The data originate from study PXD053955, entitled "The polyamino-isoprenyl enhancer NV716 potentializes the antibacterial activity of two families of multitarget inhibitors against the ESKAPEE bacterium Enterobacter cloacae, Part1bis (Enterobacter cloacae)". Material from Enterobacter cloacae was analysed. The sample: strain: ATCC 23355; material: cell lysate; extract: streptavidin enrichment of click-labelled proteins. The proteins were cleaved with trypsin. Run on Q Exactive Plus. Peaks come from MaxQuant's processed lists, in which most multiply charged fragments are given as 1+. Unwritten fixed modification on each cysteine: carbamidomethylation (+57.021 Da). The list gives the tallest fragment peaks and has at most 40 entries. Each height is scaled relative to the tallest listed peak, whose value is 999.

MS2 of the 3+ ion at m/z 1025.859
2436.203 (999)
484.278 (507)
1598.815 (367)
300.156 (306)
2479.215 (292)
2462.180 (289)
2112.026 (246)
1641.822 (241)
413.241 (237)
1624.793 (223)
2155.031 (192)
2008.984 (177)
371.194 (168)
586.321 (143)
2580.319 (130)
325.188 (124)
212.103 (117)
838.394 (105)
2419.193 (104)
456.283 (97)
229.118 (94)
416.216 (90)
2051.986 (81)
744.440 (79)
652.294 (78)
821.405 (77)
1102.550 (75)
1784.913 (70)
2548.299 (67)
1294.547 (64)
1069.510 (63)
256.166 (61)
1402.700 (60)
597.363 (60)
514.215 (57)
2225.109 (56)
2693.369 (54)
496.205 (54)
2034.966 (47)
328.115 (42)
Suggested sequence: unknown
Observed mass: 3074.555 Da